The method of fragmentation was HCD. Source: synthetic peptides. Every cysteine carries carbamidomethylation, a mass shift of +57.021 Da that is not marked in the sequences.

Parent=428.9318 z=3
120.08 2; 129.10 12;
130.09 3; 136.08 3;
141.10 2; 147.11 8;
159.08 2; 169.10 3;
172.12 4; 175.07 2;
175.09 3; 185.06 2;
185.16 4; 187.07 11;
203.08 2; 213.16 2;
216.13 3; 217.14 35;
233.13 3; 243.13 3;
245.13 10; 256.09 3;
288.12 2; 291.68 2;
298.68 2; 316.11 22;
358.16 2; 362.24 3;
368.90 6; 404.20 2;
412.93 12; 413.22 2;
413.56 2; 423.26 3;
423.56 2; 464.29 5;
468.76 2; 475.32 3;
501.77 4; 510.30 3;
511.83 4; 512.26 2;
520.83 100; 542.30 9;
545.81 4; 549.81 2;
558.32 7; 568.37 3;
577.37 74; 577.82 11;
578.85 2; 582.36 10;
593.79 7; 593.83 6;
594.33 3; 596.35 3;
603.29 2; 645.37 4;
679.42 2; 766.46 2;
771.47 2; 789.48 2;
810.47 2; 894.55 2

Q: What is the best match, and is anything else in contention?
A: MLLRPGAAISKK
Chance of being right: 99%

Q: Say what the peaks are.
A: y10^2+ = 520.83; y11^2+ = 577.37; a2 = 217.14; y1-H2O = 129.10; b2 = 245.13; y1 = 147.11; y9^2+ = 464.29; y10-H2O^2+ = 511.83; y3 = 362.24; y11-H2O^2+ = 568.37; p-NH3^3+ = 423.26; y1-NH3 = 130.09; SK internal = 216.13; y4 = 475.32; y8 = 771.47; b8 = 810.47